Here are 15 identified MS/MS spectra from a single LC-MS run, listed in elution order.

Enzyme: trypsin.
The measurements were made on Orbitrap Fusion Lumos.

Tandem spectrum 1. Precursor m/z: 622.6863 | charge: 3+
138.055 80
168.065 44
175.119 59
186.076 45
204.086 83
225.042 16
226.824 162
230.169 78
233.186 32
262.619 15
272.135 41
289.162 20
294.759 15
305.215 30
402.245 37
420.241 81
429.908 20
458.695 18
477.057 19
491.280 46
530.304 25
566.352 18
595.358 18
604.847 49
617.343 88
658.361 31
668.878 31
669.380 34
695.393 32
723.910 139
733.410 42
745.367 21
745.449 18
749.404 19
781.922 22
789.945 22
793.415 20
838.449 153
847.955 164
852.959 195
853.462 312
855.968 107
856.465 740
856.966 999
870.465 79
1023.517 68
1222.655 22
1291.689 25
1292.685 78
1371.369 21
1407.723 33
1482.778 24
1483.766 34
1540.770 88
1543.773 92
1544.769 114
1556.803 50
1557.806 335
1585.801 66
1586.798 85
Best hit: [+304.2071]-DANGNK[+304.2071]QQINR, probability 0.90
Elemental formula: C65[13C]14H134N22[15N]4O25
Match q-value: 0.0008
Peaks accounted for: 175.119 y1 +R, 289.162 y2 +N, 402.245 y3 +I, 530.304 y4 +Q, 658.361 y5 +Q, 723.910 y10 2+, 420.241 b1 +[+304.2071]-D, 491.280 b2 +A, 604.847 b6 2+, 668.878 b7 2+ +Q, 272.135 y2-NH3, 305.215 whole tag, 669.380 b7 2+ iso1

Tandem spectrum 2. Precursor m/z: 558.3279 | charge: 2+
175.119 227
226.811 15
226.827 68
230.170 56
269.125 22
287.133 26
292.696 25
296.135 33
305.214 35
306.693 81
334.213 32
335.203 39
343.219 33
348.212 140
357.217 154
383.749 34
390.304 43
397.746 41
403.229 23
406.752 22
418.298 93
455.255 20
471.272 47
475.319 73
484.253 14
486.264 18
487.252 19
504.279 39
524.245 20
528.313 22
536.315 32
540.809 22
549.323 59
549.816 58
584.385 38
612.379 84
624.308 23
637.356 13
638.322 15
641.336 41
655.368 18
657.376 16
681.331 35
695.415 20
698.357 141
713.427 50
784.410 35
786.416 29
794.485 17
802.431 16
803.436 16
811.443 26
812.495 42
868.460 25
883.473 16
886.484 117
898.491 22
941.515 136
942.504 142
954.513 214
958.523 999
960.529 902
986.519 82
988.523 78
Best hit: [+304.2071]-IGHTVER, probability 0.99
Elemental formula: C42[13C]7H83N13[15N]2O14
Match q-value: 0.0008
Peaks accounted for: 175.119 y1 +R, 403.229 y3 +VE, 504.279 y4 +T, 641.336 y5 +H, 698.357 y6 +G, 418.298 b1 +[+304.2071]-I, 475.319 b2 +G, 612.379 b3 +H, 713.427 b4 +T, 357.217 b4 2+, 812.495 b5 +V, 406.752 b5 2+, 471.272 b6 2+ +E, 287.133 y2-NH3, 486.264 y4-H2O, 487.252 y4-NH3, 624.308 y5-NH3, 681.331 y6-NH3, 695.415 b4-H2O, 348.212 b4-H2O 2+, 794.485 b5-H2O, 397.746 b5-H2O 2+, 390.304 a1, 584.385 a3, 549.323 precursor-H2O 2+, 549.816 precursor-NH3 2+, 296.135 GHT internal, 305.214 whole tag

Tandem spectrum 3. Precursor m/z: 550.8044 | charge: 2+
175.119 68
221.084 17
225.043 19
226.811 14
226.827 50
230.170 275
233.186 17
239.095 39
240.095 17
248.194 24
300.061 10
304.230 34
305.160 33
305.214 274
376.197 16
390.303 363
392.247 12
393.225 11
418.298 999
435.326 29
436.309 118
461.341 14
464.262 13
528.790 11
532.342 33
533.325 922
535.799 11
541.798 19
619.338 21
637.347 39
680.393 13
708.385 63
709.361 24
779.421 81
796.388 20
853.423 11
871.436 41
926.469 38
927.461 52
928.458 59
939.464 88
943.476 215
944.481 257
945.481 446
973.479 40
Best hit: [+304.2071]-SGTSAAFR, probability 0.90
Elemental formula: C41[13C]7H78N12[15N]2O15
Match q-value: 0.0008
Peaks accounted for: 175.119 y1 +R, 393.225 y3 +AF, 464.262 y4 +A, 709.361 y7 +GTS, 392.247 b1 +[+304.2071]-S, 637.347 b4 +GTS, 708.385 b5 +A, 779.421 b6 +A, 305.160 y2-NH3, 376.197 y3-NH3, 619.338 b4-H2O, 680.393 a5, 541.798 precursor-H2O 2+, 305.214 whole tag

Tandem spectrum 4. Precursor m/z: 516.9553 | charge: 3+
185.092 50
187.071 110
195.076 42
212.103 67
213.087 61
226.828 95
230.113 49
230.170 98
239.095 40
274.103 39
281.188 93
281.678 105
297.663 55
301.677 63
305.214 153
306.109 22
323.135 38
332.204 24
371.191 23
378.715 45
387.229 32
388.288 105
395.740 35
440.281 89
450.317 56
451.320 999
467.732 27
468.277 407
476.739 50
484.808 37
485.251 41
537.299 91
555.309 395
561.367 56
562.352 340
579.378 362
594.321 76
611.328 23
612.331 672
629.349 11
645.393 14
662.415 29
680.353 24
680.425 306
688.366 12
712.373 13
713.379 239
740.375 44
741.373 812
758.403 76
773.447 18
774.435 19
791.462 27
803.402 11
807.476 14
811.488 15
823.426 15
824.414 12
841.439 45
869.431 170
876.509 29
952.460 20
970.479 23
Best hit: [+304.2071]-YSGEQTQK[+304.2071], probability 0.99
Elemental formula: C55[13C]14H111N13[15N]4O22
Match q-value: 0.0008
Peaks accounted for: 451.320 y1 +K[+304.2071], 579.378 y2 +Q, 680.425 y3 +T, 468.277 b1 +[+304.2071]-Y, 555.309 b2 +S, 612.331 b3 +G, 741.373 b4 +E, 869.431 b5 +Q, 970.479 b6 +T, 561.367 y2-H2O, 562.352 y2-NH3, 281.678 y2-NH3 2+, 662.415 y3-H2O, 332.204 y3-NH3 2+, 791.462 y4-NH3, 395.740 y4-H2O 2+, 537.299 b2-H2O, 594.321 b3-H2O, 952.460 b6-H2O, 440.281 a1, 713.379 a4, 841.439 a5, 187.071 GE internal, 212.103 QT-H2O internal, 230.113 QT internal, 274.103 SGE internal, 305.214 whole tag

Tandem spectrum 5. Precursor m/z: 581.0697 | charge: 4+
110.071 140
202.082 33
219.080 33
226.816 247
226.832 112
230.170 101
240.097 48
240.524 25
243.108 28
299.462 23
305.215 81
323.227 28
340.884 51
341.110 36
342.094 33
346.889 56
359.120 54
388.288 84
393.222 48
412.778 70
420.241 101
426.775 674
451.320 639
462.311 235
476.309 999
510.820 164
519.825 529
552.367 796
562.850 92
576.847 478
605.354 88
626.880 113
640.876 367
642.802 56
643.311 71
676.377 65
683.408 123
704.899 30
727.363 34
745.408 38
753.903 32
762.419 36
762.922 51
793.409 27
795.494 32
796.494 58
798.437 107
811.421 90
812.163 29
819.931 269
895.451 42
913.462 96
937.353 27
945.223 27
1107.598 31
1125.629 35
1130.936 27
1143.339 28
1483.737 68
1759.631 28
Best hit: [+304.2071]-DK[+304.2071]VSNQQDDMTK[+304.2071], probability 0.99
Elemental formula: C79[13C]21H168N20[15N]6O33S
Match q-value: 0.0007
Peaks accounted for: 451.320 y1 +K[+304.2071], 552.367 y2 +T, 683.408 y3 +M, 798.437 y4 +D, 913.462 y5 +D, 420.241 b1 +[+304.2071]-D, 426.775 b2 2+ +K[+304.2071], 476.309 b3 2+ +V, 519.825 b4 2+ +S, 576.847 b5 2+ +N, 640.876 b6 2+ +Q, 704.899 b7 2+ +Q, 762.419 b8 2+ +D, 819.931 b9 2+ +D, 895.451 y5-H2O, 510.820 b4-H2O 2+, 753.903 b8-NH3 2+, 811.421 b9-NH3 2+, 202.082 SN internal, 243.108 NQ internal, 359.120 QDD internal, 305.215 whole tag, 762.922 b8 2+ iso1

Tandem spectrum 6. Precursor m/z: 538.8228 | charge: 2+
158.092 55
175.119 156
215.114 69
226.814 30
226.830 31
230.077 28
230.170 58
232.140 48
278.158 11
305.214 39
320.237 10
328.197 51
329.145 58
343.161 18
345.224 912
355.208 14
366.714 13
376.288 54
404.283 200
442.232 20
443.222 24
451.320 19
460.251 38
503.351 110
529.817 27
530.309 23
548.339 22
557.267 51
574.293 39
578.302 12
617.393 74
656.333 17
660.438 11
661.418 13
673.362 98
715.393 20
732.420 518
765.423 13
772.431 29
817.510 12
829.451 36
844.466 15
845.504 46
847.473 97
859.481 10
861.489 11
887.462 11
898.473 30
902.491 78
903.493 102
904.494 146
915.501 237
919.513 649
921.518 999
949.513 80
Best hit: [+304.2071]-VVNDLGR, probability 0.99
Elemental formula: C40[13C]7H82N12[15N]2O14
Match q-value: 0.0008
Peaks accounted for: 175.119 y1 +R, 232.140 y2 +G, 345.224 y3 +L, 460.251 y4 +D, 574.293 y5 +N, 673.362 y6 +V, 404.283 b1 +[+304.2071]-V, 503.351 b2 +V, 617.393 b3 +N, 732.420 b4 +D, 845.504 b5 +L, 158.092 y1-NH3, 215.114 y2-NH3, 328.197 y3-NH3, 443.222 y4-NH3, 557.267 y5-NH3, 656.333 y6-NH3, 715.393 b4-NH3, 376.288 a1, 817.510 a5, 529.817 precursor-H2O 2+, 530.309 precursor-NH3 2+, 230.077 ND internal, 329.145 VND internal, 343.161 NDL internal, 442.232 VNDL internal, 305.214 whole tag

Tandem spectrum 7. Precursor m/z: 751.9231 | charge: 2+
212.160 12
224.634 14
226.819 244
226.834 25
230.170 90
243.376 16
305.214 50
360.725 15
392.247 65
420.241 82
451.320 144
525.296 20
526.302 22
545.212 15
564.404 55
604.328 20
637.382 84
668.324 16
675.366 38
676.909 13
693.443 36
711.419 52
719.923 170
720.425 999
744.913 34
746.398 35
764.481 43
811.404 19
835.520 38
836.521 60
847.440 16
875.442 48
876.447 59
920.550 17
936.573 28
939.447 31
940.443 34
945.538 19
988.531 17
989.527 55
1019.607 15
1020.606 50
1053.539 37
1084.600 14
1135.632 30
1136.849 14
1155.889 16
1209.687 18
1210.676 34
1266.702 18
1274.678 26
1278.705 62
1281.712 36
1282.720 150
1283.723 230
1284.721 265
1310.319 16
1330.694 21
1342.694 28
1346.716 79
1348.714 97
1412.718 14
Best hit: [+304.2071]-DM[+15.9949]TAAELK[+304.2071], probability 0.90
Elemental formula: C52[13C]14H113N11[15N]4O21S
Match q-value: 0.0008
Peaks accounted for: 451.320 y1 +K[+304.2071], 564.404 y2 +L, 693.443 y3 +E, 764.481 y4 +A, 835.520 y5 +A, 936.573 y6 +T, 420.241 b1 +[+304.2071]-D, 668.324 b3 +M[+15.9949]T, 939.447 b6 +AAE, 1019.607 y7-CH4SO, 604.328 b3-CH4SO, 675.366 b4-CH4SO, 746.398 b5-CH4SO, 875.442 b6-CH4SO, 988.531 b7-CH4SO, 392.247 a1, 719.923 precursor-CH4SO 2+, 305.214 whole tag, 940.443 b6 iso1

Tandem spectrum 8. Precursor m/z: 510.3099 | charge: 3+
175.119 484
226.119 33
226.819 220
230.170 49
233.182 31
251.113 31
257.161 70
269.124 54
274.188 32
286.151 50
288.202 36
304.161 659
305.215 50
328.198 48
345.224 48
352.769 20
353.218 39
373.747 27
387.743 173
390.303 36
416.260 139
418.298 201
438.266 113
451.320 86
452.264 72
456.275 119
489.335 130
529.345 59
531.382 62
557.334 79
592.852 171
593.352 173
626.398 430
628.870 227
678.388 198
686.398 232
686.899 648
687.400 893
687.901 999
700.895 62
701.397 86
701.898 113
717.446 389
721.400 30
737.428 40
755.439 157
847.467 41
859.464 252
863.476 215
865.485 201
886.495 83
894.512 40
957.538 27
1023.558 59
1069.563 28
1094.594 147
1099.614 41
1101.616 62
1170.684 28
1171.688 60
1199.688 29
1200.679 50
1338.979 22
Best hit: [+304.2071]-LAEREPIAAVR, probability 0.99
Elemental formula: C61[13C]7H118N18[15N]2O19
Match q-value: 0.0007
Peaks accounted for: 175.119 y1 +R, 274.188 y2 +V, 345.224 y3 +A, 416.260 y4 +A, 529.345 y5 +I, 626.398 y6 +P, 755.439 y7 +E, 456.275 y8 2+ +R, 418.298 b1 +[+304.2071]-L, 489.335 b2 +A, 387.743 b4 2+ +ER, 452.264 b5 2+ +E, 557.334 b7 2+ +PI, 592.852 b8 2+ +A, 257.161 y2-NH3, 328.198 y3-NH3, 737.428 y7-H2O, 894.512 y8-NH3, 1023.558 y9-NH3, 1094.594 y10-NH3, 886.495 b5-NH3, 390.303 a1, 353.218 PIAA internal, 305.215 whole tag, 593.352 b8 2+ iso1

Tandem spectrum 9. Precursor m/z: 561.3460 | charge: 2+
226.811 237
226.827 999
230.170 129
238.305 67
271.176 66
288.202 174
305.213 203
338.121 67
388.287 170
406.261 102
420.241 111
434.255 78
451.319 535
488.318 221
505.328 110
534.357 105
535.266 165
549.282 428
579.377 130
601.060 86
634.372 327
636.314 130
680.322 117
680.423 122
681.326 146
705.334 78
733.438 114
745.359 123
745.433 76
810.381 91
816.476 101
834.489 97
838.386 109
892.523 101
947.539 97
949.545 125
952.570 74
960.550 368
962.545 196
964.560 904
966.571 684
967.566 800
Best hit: [+304.2071]-TVEVTLR, probability 0.90
Elemental formula: C43[13C]7H89N11[15N]2O15
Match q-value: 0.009
Peaks accounted for: 288.202 y2 +LR, 488.318 y4 +VT, 406.261 b1 +[+304.2071]-T, 505.328 b2 +V, 634.372 b3 +E, 733.438 b4 +V, 834.489 b5 +T, 271.176 y2-NH3, 816.476 b5-H2O, 305.213 whole tag

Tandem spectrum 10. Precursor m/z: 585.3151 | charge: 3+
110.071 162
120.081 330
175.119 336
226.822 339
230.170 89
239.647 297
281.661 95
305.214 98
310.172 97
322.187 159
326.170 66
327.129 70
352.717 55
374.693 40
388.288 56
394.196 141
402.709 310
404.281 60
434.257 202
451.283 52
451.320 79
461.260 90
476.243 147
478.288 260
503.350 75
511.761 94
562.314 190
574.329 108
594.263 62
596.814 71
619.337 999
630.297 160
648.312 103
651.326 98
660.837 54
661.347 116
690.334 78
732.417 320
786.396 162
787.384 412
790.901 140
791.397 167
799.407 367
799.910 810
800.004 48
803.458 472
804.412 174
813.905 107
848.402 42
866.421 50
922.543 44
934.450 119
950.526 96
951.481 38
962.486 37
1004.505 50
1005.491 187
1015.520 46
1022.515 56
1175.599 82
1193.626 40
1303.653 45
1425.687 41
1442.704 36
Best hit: [+304.2071]-EQGIAFPNDFRR, probability 0.98
Elemental formula: C72[13C]7H121N21[15N]2O22
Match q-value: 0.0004
Peaks accounted for: 175.119 y1 +R, 478.288 y3 +FR, 239.647 y3 2+, 804.412 y6 +PND, 402.709 y6 2+, 951.481 y7 +F, 476.243 y7 2+, 1022.515 y8 +A, 511.761 y8 2+, 596.814 y10 2+ +GI, 660.837 y11 2+ +Q, 434.257 b1 +[+304.2071]-E, 562.314 b2 +Q, 619.337 b3 +G, 732.417 b4 +I, 803.458 b5 +A, 950.526 b6 +F, 461.260 y3-NH3, 690.334 y5-NH3, 786.396 y6-H2O, 787.384 y6-NH3, 394.196 y6-NH3 2+, 934.450 y7-NH3, 1004.505 y8-H2O, 1005.491 y8-NH3, 1175.599 y10-NH3, 1303.653 y11-NH3, 327.129 PND internal, 630.297 PNDFR internal, 120.081 immonium F, 305.214 whole tag

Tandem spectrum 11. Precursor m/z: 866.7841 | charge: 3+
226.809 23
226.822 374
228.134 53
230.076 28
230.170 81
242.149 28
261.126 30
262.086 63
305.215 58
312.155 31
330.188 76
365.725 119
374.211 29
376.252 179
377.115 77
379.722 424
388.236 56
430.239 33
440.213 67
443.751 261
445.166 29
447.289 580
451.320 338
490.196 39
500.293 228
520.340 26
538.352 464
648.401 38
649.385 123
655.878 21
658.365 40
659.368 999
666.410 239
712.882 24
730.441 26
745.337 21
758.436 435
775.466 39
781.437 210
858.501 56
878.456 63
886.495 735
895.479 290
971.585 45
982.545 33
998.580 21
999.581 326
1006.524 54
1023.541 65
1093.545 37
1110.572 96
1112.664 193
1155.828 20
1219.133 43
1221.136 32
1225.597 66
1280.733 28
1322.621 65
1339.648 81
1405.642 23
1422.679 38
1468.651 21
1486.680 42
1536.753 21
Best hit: [+304.2071]-AAPDVQLLM[+15.9949]NDSQNDQSK[+304.2071], probability 0.99
Elemental formula: C96[13C]14H182N26[15N]4O39S
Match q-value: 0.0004
Peaks accounted for: 451.320 y1 +K[+304.2071], 538.352 y2 +S, 666.410 y3 +Q, 781.437 y4 +D, 895.479 y5 +N, 1023.541 y6 +Q, 1110.572 y7 +S, 1225.597 y8 +D, 1339.648 y9 +N, 1486.680 y10 +M[+15.9949], 376.252 b1 +[+304.2071]-A, 447.289 b2 +A, 659.368 b4 +PD, 758.436 b5 +V, 886.495 b6 +Q, 999.581 b7 +L, 1112.664 b8 +L, 520.340 y2-H2O, 648.401 y3-H2O, 649.385 y3-NH3, 878.456 y5-NH3, 1093.545 y7-NH3, 1322.621 y9-NH3, 1422.679 y10-CH4SO, 982.545 b7-NH3, 730.441 a5, 858.501 a6, 971.585 a7, 228.134 VQ internal, 230.076 ND internal, 242.149 QL internal, 261.126 LM[+15.9949] internal, 262.086 M[+15.9949]N internal, 312.155 PDV internal, 374.211 LLM[+15.9949] internal, 377.115 M[+15.9949]ND internal, 440.213 PDVQ internal, 445.166 NDSQ internal, 490.196 LM[+15.9949]ND internal, 305.215 whole tag

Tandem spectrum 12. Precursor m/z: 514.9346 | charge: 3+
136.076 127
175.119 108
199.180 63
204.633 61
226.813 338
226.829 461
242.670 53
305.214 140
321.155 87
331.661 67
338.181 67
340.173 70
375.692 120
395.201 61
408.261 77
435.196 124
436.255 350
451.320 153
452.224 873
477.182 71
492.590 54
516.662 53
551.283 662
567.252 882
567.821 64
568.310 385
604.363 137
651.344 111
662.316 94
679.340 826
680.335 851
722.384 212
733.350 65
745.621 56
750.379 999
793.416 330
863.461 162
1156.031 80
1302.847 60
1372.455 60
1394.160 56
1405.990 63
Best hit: [+304.2071]-MDQALLDGGYR, probability 0.99
Elemental formula: C60[13C]7H108N16[15N]2O21S
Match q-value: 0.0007
Peaks accounted for: 175.119 y1 +R, 338.181 y2 +Y, 395.201 y3 +G, 452.224 y4 +G, 567.252 y5 +D, 680.335 y6 +L, 793.416 y7 +L, 436.255 b1 +[+304.2071]-M, 551.283 b2 +D, 679.340 b3 +Q, 750.379 b4 +A, 863.461 b5 +L, 321.155 y2-NH3, 435.196 y4-NH3, 662.316 b3-NH3, 733.350 b4-NH3, 408.261 a1, 651.344 a3, 722.384 a4, 136.076 immonium Y, 305.214 whole tag

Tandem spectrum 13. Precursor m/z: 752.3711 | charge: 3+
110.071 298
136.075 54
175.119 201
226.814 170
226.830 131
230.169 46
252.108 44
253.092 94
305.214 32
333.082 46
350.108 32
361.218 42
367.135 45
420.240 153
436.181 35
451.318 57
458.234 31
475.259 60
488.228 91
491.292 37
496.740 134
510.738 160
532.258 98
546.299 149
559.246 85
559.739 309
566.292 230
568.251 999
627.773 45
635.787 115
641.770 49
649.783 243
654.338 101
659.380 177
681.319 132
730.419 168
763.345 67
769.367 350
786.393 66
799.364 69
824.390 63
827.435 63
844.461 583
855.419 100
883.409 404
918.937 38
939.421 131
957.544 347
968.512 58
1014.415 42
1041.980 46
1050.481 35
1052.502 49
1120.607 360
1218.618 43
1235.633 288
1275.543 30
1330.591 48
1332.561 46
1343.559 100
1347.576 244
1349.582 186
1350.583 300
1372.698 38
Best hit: [+304.2071]-DYADNHDYINALANSVR, probability 0.99
Elemental formula: C91[13C]7H148N26[15N]2O33
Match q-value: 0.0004
Peaks accounted for: 175.119 y1 +R, 361.218 y3 +SV, 475.259 y4 +N, 546.299 y5 +A, 659.380 y6 +L, 730.419 y7 +A, 844.461 y8 +N, 957.544 y9 +I, 1120.607 y10 +Y, 1235.633 y11 +D, 1372.698 y12 +H, 420.240 b1 +[+304.2071]-D, 654.338 b3 +YA, 769.367 b4 +D, 883.409 b5 +N, 510.738 b6 2+ +H, 568.251 b7 2+ +D, 649.783 b8 2+ +Y, 763.345 b10 2+ +IN, 458.234 y4-NH3, 827.435 y8-NH3, 1218.618 y11-NH3, 559.246 b7-H2O 2+, 559.739 b7-NH3 2+, 855.419 a5, 252.108 NH internal, 253.092 HD internal, 367.135 DNH internal, 110.071 immonium H, 136.075 immonium Y, 305.214 whole tag
Probably co-isolated: [+304.2071]-WMSDDLYDR [z=2] - 566.292 y4, 681.319 y5, 824.390 b4, 939.421 b5, 1014.415 y8, 1052.502 b6, 1330.591 b8

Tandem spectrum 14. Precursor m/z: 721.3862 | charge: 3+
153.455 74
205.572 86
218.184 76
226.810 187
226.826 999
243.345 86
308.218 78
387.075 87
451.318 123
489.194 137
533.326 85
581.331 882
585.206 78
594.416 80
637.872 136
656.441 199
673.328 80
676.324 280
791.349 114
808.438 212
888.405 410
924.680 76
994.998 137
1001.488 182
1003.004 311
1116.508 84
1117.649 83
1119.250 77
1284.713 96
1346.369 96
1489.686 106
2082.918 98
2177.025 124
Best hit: [+304.2071]-RLVPFEDLPDEEVGSR, probability 0.90
Elemental formula: C89[13C]7H153N23[15N]2O31
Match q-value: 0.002
Peaks accounted for: 676.324 y6, 791.349 y7 +D, 888.405 y8 +P, 1001.488 y9 +L, 1116.508 y10 +D, 1489.686 y13 +PFE, 581.331 b7 2+, 637.872 b8 2+ +L, 808.438 b11 2+ +PDE, 656.441 b3-NH3, 489.194 PFED internal

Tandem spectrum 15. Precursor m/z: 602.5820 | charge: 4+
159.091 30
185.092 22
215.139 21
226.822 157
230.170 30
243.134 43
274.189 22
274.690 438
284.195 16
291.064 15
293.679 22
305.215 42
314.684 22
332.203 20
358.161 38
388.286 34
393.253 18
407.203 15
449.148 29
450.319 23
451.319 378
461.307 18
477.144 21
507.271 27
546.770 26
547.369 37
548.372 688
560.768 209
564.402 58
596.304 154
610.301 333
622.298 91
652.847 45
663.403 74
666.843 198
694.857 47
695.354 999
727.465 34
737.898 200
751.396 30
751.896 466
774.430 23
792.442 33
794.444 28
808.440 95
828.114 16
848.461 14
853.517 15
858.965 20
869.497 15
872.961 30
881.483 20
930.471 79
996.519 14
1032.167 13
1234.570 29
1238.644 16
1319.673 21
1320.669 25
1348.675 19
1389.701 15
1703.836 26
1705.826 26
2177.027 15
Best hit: [+304.2071]-SDDNRNNVIGLLEDPK[+304.2071], probability 0.99
Elemental formula: C90[13C]14H173N25[15N]4O35
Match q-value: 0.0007
Peaks accounted for: 451.319 y1 +K[+304.2071], 548.372 y2 +P, 274.690 y2 2+, 663.403 y3 +D, 332.203 y3 2+, 792.442 y4 +E, 507.271 b2 +[+304.2071]-SD, 622.298 b3 +D, 560.768 b7 2+, 610.301 b8 2+ +V, 666.843 b9 2+ +I, 1389.701 b10 +G, 695.354 b10 2+, 751.896 b11 2+ +L, 808.440 b12 2+ +L, 872.961 b13 2+ +E, 930.471 b14 2+ +D, 774.430 y4-H2O, 215.139 LE-CO internal, 243.134 LE internal, 284.195 IGL internal, 358.161 LED internal, 305.215 whole tag